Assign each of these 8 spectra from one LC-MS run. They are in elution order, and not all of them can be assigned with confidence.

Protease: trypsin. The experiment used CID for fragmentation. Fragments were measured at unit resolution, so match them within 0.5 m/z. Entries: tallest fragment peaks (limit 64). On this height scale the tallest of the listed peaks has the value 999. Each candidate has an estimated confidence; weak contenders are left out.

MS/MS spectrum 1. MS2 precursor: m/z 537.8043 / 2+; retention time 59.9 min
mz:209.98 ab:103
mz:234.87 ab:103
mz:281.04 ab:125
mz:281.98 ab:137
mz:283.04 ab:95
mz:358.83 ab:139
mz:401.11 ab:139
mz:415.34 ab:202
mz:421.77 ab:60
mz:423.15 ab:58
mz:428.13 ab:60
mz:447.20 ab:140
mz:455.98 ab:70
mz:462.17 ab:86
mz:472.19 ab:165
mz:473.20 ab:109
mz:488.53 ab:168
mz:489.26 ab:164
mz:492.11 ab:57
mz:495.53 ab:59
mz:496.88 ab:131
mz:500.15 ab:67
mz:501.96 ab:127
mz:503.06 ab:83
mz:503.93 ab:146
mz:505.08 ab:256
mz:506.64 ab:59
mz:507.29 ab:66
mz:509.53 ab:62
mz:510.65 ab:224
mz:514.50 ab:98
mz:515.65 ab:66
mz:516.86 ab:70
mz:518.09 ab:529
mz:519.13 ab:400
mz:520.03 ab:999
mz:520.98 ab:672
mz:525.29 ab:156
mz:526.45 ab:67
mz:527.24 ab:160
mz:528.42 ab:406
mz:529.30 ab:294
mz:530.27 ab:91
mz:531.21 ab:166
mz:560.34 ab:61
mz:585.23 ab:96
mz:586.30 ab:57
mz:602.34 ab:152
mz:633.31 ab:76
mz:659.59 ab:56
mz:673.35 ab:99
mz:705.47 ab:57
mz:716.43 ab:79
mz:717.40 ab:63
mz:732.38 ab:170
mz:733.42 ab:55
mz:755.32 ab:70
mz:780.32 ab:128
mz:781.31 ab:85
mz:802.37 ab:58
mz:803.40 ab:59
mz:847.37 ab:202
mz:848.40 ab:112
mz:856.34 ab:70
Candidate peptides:
1. LLDFIAEPR as its M+1 isotope	strong, 90%
Modified residues: none
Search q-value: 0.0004
Fragment ions: y3+ 401.11 | y4+ 472.19 | b4+ 489.26 | prec-H2O++ 528.42 | y5+ 585.23 | b5+ 602.34 | b6+ 673.35 | y6+ 732.38 | y6+ iso1 733.42 | b7+ 802.37 | y7+ 847.37 | y7+ iso1 848.40

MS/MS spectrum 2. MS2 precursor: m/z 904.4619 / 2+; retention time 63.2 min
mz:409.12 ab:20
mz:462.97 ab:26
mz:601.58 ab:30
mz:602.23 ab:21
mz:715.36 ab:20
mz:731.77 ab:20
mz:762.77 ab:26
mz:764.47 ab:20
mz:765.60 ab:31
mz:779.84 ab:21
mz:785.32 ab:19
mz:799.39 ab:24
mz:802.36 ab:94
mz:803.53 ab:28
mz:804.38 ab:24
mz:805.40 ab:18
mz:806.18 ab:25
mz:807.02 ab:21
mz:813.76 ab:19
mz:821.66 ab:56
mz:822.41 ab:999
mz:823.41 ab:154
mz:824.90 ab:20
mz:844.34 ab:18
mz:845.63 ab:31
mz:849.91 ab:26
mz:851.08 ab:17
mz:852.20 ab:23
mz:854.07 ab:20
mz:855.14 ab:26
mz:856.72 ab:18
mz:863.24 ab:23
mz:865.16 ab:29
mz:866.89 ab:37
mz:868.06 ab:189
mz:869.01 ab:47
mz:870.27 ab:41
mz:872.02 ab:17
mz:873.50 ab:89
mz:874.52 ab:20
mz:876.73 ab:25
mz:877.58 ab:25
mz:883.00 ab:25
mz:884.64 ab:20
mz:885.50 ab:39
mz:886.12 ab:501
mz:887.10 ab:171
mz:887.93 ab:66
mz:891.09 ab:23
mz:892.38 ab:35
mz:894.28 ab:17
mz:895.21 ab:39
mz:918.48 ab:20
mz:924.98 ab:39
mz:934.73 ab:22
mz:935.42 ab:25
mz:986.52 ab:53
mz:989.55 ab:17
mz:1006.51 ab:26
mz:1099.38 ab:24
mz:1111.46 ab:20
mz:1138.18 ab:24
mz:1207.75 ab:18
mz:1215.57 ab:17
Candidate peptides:
1. SYTNQDLIASLNLNNK	strong, 90%
Modified residues: none
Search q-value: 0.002
Fragment ions: y5+ 602.23 | y6+ 715.36 | y7+ 802.36 | y7+ iso1 803.53 | b7+ 822.41 | b7+ iso1 823.41 | y8+ 873.50 | y8+ iso1 874.52 | b8-NH3+ 918.48 | b8+ 935.42 | y9+ 986.52 | b9+ 1006.51

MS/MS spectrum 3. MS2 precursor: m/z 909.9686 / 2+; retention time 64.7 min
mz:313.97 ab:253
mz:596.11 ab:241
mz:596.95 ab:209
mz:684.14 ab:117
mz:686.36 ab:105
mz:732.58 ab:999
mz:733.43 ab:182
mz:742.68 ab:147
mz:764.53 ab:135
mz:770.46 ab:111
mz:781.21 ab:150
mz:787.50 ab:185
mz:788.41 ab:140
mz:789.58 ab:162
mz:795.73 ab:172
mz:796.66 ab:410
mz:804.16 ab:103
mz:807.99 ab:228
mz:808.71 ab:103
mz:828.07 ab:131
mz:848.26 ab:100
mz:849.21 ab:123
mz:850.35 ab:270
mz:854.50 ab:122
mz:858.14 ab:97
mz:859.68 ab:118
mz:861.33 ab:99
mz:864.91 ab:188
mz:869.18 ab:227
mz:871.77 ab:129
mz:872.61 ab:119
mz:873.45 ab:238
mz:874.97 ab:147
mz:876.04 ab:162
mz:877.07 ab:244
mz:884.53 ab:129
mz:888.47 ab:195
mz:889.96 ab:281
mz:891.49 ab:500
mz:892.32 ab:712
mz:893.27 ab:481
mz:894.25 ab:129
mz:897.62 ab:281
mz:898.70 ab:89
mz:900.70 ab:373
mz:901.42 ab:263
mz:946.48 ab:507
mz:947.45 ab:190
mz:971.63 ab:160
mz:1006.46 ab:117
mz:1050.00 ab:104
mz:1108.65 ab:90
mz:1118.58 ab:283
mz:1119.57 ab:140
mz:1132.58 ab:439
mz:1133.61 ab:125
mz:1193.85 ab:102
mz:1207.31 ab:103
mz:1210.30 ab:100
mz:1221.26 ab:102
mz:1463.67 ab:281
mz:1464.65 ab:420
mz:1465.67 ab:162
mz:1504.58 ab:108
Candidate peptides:
1. ILQPSFGEPGQC[+57.0215]FPLK as its M+1 isotope	moderate, 65%
Fragment ions: y12++ 684.14 | b6+ 686.36 | y13++ 732.58 | y14++ 796.66 | y7+ 849.21 | b8-H2O+ 854.50 | prec-H2O++ 900.70 | y8+ 946.48 | y8+ iso1 947.45 | y10+ 1132.58 | y10+ iso1 1133.61 | y13+ 1463.67

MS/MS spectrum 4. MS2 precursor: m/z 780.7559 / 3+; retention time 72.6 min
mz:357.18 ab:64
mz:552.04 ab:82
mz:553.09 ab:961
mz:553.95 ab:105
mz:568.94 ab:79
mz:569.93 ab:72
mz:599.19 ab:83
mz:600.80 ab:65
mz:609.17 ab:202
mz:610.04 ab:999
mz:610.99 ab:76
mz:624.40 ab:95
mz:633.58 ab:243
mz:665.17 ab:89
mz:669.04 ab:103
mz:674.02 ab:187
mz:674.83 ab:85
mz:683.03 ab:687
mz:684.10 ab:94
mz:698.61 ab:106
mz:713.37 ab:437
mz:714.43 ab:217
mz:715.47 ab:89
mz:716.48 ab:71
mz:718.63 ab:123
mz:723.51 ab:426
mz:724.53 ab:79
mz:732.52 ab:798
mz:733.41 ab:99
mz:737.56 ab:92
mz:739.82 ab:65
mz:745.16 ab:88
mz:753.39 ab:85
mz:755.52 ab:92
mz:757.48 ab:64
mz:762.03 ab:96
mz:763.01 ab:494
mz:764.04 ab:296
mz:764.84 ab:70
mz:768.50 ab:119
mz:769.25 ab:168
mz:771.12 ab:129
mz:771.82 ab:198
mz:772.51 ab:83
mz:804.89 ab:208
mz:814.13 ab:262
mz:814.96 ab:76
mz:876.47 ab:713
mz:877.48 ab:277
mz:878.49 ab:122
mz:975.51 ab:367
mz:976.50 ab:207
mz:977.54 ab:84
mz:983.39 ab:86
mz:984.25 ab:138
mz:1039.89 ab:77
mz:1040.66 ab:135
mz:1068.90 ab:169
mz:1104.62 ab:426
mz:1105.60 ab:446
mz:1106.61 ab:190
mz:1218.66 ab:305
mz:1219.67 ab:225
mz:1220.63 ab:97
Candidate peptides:
1. TLTAVHDGLLEDVVYPAEIVGK as its M+1 isotope	weak, 45%
2. TLTAVHDGILEDVVYPAEIVGK as its M+1 isotope	weak, 45%
I/L variants: identical fragment masses.
Fragment ions (best match): y7++ 357.18 | b12-H2O++ 624.40 | b12++ 633.58 | b13-H2O++ 674.02 | b13++ 683.03 | y7+ 713.37 | y7+ iso1 714.43 | b14-H2O++ 723.51 | b14++ 732.52 | b15-H2O++ 804.89 | b15++ 814.13 | y8+ 876.47 | y8+ iso1 877.48 | y9+ 975.51 | y9+ iso1 976.50 | b20++ 1068.90

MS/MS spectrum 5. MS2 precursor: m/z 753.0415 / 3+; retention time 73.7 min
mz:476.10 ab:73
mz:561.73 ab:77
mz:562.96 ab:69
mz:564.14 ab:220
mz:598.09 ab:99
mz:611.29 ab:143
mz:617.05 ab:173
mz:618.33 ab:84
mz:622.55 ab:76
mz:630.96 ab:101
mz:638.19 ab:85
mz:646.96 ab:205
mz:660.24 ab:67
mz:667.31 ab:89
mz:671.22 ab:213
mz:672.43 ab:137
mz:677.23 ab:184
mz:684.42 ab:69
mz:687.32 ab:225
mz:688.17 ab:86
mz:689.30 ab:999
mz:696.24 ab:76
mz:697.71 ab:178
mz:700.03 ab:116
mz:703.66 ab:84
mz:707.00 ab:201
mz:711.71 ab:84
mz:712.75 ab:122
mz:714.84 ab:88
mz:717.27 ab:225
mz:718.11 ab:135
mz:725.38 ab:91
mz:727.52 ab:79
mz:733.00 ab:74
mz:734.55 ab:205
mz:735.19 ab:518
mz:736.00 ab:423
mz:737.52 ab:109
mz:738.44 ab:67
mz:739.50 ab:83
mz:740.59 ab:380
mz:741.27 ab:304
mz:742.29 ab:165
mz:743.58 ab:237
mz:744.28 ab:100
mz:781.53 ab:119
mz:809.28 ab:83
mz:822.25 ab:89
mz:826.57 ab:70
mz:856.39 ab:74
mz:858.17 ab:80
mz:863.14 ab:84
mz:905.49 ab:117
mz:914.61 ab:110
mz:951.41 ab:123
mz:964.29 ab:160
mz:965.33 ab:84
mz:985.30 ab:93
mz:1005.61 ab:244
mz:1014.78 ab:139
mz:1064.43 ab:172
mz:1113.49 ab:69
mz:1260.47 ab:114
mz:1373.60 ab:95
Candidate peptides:
1. DITVEQGLEHVATWNSGMLR as its M+1 isotope	very strong, 99%
Modified residues: none
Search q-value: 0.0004
Fragment ions: y4+ 476.10 | b10++ 561.73 | b11++ 611.29 | b12++ 646.96 | y6-NH3+ 660.24 | y6+ 677.23 | b13++ 697.71 | b14-H2O++ 781.53 | b8+ 856.39 | y16++ 914.61 | y8+ 964.29 | y8+ iso1 965.33 | b9+ or b18++ 985.30 | y18++ 1014.78

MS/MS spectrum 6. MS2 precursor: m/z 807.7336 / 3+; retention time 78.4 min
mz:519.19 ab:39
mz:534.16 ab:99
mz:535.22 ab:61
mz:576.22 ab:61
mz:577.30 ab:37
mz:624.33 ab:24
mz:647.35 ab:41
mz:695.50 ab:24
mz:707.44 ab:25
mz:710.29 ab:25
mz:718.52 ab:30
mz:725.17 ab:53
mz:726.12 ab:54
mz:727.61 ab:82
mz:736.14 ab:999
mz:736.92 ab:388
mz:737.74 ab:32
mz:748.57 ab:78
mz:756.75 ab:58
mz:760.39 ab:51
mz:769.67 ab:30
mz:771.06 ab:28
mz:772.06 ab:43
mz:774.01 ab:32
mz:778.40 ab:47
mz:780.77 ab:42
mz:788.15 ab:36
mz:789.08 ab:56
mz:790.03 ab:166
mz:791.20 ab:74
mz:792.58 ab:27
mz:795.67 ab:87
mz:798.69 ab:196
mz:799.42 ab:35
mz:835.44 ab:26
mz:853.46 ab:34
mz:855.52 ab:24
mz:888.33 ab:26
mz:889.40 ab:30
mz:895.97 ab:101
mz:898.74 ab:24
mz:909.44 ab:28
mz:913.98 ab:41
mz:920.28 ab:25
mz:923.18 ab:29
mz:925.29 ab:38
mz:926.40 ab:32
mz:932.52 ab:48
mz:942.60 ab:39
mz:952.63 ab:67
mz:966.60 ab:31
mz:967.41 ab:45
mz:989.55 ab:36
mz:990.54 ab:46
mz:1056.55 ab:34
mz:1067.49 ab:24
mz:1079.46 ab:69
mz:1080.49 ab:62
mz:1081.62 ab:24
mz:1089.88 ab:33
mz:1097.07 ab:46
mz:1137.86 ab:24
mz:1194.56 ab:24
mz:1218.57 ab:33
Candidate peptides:
1. ETTDTYTIAASPIFGYLGPSTSK as its M+1 isotope	moderate, 65%
Fragment ions: y5+ 519.19 | b10++ 534.16 | y9+ 909.44 | b8+ 925.29 | y10+ 1056.55 | b10+ 1067.49

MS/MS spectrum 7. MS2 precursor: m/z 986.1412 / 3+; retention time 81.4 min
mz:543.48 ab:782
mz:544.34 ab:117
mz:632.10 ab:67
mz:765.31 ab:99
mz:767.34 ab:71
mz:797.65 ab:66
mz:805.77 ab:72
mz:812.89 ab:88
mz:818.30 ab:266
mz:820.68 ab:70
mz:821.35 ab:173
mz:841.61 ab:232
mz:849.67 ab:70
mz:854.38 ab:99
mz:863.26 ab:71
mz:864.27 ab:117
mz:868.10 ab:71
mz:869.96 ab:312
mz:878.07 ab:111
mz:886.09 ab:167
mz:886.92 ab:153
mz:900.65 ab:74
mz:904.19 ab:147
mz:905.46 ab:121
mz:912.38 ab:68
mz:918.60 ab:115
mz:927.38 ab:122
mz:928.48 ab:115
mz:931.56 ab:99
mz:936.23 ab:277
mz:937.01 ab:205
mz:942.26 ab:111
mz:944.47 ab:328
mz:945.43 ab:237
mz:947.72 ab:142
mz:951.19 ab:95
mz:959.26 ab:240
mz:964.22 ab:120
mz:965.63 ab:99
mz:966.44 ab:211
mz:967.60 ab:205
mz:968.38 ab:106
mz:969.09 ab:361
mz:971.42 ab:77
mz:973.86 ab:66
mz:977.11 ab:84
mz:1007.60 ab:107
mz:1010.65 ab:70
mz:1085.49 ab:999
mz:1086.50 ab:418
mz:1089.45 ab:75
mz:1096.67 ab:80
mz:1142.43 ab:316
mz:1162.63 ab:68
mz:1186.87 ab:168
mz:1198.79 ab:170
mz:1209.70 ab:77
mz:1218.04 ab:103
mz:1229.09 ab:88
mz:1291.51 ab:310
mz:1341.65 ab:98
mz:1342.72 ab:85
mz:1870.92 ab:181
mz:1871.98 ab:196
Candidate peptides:
1. NLFYLGAYQSAINNSDVPGLDADAAAER as its M+1 isotope	strong, 85%
Modified residues: none
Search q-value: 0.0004
Fragment ions: y11++ 543.48 | y6+ 632.10 | y8+ 818.30 | y17++ 864.27 | y9+ 931.56 | b17++ 936.23 | b8+ 942.26 | y10-NH3+ 971.42 | y20++ 1007.60 | y11+ 1085.49 | y11+ iso1 1086.50 | y21++ 1089.45 | b22++ 1162.63 | y24++ 1209.70 | y25++ or b25++ 1291.51 | b12+ 1341.65 | b12+ iso1 1342.72 | b17+ 1870.92 | b17+ iso1 1871.98

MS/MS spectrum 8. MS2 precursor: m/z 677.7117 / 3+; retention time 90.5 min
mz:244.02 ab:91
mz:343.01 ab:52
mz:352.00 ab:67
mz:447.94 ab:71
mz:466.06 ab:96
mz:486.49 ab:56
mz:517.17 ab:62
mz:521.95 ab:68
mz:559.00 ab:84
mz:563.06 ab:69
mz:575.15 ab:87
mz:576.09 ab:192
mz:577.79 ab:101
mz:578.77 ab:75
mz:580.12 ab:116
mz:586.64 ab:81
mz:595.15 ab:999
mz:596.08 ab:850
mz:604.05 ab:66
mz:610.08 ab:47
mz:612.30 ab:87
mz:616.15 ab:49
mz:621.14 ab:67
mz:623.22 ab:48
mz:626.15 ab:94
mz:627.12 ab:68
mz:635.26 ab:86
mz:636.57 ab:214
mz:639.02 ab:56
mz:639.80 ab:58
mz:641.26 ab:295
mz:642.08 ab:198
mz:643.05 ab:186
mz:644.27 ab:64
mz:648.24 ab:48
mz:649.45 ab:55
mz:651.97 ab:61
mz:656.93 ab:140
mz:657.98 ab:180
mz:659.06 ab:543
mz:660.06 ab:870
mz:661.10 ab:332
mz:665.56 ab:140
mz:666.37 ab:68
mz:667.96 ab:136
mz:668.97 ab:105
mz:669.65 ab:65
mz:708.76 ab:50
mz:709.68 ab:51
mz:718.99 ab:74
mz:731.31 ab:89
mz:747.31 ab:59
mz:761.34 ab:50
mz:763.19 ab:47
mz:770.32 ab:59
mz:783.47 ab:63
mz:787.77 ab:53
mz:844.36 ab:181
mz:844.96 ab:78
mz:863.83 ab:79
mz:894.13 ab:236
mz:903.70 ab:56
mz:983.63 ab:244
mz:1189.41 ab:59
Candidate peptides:
1. ETAYEILVAAAGASGGLIVPK as its M+1 isotope	moderate, 75%
Fragment ions: y2+ 244.02 | b5-H2O+ 576.09 | b12++ 595.15 | b14-H2O++ or y7-H2O+ 665.56 | y16++ 718.99 | b16++ 731.31 | y17++ 783.47 | b18++ 844.36 | b19++ 894.13 | b12+ 1189.41